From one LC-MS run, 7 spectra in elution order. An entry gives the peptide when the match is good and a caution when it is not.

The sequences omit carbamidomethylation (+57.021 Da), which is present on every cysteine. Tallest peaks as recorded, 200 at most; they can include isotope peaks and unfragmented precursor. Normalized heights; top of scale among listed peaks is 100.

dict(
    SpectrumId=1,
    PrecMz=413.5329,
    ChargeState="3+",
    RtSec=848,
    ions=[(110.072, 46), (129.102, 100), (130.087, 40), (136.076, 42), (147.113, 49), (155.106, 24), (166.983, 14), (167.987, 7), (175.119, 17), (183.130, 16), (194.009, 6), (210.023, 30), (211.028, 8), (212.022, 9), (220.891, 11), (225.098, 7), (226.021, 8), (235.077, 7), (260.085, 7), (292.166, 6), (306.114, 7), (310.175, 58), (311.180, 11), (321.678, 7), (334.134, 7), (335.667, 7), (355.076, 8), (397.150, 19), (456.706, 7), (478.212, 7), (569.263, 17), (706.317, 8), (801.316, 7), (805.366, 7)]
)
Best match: KASM(ox)VHSGDYK, very likely
Source protein: Large ribosomal subunit protein bL35 (rpmI, Q04KW8) | Species: Streptococcus pneumoniae
Peak labels:
* 147.113 = y_1
* 310.175 = y_2
* 569.263 = y_5
* 706.317 = y_6
* 335.667 = b_6++
* 129.102 = y_1-H2O
* 130.087 = y_1-NH3
* 292.166 = y_2-H2O
* 456.706 = b_9-NH3++
* 225.098 = internal-HS
* 235.077 = internal-SM(ox)
* 306.114 = internal-ASM(ox)
* 397.150 = internal-HSGD
* 110.072 = H immonium
* 136.076 = Y immonium
* 311.180 = y_2 iso1

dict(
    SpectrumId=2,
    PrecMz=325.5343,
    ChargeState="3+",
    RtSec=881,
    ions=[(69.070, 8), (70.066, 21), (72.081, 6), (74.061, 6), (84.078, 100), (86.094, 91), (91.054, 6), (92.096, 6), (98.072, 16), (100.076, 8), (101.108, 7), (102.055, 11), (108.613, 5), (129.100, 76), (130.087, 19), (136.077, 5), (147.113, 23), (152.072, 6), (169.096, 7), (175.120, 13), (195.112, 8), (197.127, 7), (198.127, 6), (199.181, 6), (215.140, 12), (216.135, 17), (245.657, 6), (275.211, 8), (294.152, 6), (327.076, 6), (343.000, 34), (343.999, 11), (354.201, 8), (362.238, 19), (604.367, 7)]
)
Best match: KLEEISKK, very likely
Source protein: Protein RecA (recA, Q04IM6) | Species: Streptococcus pneumoniae
Peak labels:
* 147.113 = y_1
* 74.061 = y_1++
* 275.211 = y_2
* 362.238 = y_3
* 604.367 = y_5
* 130.087 = y_1-NH3
* 354.201 = b_3-NH3
* 101.108 = a_1
* 86.094 = L/I immonium
* 102.055 = E immonium

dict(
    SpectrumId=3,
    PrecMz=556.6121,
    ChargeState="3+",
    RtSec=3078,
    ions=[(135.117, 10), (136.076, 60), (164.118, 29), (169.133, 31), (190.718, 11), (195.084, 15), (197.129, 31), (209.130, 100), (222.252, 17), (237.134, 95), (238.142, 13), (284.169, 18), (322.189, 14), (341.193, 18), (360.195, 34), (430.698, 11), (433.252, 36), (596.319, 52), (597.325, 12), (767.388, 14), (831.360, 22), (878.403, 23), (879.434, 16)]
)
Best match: HVPVYIQEDM(ox)VGHK, very likely
Source protein: Small ribosomal subunit protein uS19 (rpsS, Q04MN2) | Species: Streptococcus pneumoniae
Peak labels:
* 284.169 = y_2
* 341.193 = y_3
* 831.360 = y_7
* 237.134 = b_2
* 433.252 = b_4
* 596.319 = b_5
* 169.133 = internal-VP-CO
* 197.129 = internal-VP
* 136.076 = Y immonium
* 597.325 = b_5 iso1

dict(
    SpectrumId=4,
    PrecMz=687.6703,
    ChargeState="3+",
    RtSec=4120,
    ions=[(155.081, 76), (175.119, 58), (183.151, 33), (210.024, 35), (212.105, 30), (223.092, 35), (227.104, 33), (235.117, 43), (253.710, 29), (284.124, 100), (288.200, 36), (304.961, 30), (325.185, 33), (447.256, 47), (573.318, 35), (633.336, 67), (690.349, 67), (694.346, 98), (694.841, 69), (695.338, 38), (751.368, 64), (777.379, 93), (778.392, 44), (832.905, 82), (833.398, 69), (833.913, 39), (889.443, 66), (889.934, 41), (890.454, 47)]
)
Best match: GPELYNPLNSVEDSTNRR, very likely
Source protein: Penicillin-binding protein 2a (pbp2a, A0A0H2ZMF9) | Species: Streptococcus pneumoniae
Peak labels:
* 175.119 = y_1
* 633.336 = y_5
* 694.346 = y_12++
* 751.368 = y_13++
* 832.905 = y_14++
* 889.443 = y_15++
* 155.081 = b_2
* 284.124 = b_3
* 227.104 = internal-PE
* 325.185 = internal-NPL
* 694.841 = y_12++ iso1
* 695.338 = y_12++ iso2

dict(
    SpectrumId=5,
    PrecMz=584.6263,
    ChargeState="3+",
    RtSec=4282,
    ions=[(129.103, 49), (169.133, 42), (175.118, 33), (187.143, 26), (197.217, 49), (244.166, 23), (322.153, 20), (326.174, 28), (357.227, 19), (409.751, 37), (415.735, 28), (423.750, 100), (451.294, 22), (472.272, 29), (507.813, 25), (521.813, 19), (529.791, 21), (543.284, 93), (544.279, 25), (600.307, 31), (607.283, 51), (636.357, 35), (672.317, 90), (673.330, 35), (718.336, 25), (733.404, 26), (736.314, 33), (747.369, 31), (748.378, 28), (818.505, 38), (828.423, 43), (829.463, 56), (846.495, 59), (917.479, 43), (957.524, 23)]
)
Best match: KADLGDFLGVEGEVM(ox)R, very likely
Source protein: Lysine--tRNA ligase (lysS, Q04LI2) | Species: Streptococcus pneumoniae
Peak labels:
* 175.118 = y_1
* 322.153 = y_2
* 607.283 = y_5
* 600.307 = b_6
* 747.369 = b_7
* 917.479 = b_9
* 357.227 = y_3-CH4SO
* 543.284 = y_5-CH4SO
* 828.423 = y_8-CH4SO
* 748.378 = b_7 iso1

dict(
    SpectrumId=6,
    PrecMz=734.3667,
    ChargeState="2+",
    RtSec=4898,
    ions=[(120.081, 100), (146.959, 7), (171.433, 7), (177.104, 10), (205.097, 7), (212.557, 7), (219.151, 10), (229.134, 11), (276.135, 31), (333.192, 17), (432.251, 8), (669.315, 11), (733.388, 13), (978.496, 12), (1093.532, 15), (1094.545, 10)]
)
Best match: AGFVDGFDNIVWK, very likely
Source protein: CBS domain membrane protein (SPD_1761, A0A0H2ZLT8) | Species: Streptococcus pneumoniae
Peak labels:
* 333.192 = y_2
* 978.496 = y_8
* 1093.532 = y_9
* 276.135 = b_3
* 177.104 = internal-GF-CO
* 205.097 = internal-GF
* 120.081 = F immonium
* 1094.545 = y_9 iso1

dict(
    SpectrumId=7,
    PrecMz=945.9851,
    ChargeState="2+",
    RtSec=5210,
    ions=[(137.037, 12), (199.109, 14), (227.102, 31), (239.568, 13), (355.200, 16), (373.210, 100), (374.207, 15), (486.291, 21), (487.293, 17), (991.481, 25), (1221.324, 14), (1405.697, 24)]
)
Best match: KGTGAGSDFLGWLDLPEK, toss-up
Peak labels:
* 373.210 = y_3
* 486.291 = y_4
* 991.481 = b_11
* 1405.697 = b_14
* 355.200 = y_3-H2O
* 199.109 = internal-PE-CO
* 227.102 = internal-PE

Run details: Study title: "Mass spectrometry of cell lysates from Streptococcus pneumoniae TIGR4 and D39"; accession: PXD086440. Organisms in this study: Streptococcus pneumoniae TIGR4 and Streptococcus pneumoniae D39. Conditions of this sample: strain: TIGR4; genotype: wild type; material: cell lysate; extract: size-exclusion fractions 4-5, >10 kDa, SDS-PAGE band. The peptides result from digestion with trypsin. Instrument used: Q Exactive HF.